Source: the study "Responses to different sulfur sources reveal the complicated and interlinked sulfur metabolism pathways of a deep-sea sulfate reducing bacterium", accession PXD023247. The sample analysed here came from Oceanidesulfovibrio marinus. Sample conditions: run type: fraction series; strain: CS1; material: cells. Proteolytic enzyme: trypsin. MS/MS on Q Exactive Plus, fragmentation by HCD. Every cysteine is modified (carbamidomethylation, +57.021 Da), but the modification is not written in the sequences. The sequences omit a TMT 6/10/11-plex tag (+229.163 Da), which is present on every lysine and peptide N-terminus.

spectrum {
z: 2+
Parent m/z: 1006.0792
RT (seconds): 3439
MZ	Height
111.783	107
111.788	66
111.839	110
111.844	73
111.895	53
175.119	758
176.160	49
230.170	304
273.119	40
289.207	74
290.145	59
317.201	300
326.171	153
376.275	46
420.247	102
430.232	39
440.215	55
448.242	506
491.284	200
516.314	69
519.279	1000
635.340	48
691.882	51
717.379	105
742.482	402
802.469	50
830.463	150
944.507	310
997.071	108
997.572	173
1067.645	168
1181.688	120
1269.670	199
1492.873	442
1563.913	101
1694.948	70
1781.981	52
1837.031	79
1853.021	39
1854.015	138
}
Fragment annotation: y1+ (175.119) | intact tag (230.170) | y2-NH3+ (273.119) | a1+ (289.207) | y2+ (290.145) | b1+ (317.201) | int(PLD) (326.171) | a2+ (420.247) | b2-H2O+ (430.232) | int(NPLD) (440.215) | b2+ (448.242) | a3+ (491.284) | y4+ (516.314) | b3+ (519.279) | b5+ (717.379) | y6+ (742.482) | a6+ (802.469) | b6+ (830.463) | b7+ (944.507) | precursor-H2O++ (997.071) | precursor-H2O++ iso1 (997.572) | y9+ (1067.645) | y10+ (1181.688) | b10+ (1269.670) | y13+ (1492.873) | y14+ (1563.913) | y15+ (1694.948) | b15+ (1837.031)
Leading candidate: SMAPTLNPLDIILLDR (near certain)
Chemical formula: C87[13C]4H156N21[15N]O26S
Monoisotopic mass: 2010.1386 Da
Mass error: +2.6 ppm
Bonds covered: 10 of 15
Source protein: Helix-turn-helix transcriptional regulator (DQK91_19790, A0A6P1ZAT6)
Taxon: Oceanidesulfovibrio marinus
Residues whose order the peaks leave open: P4-T5, P8-D10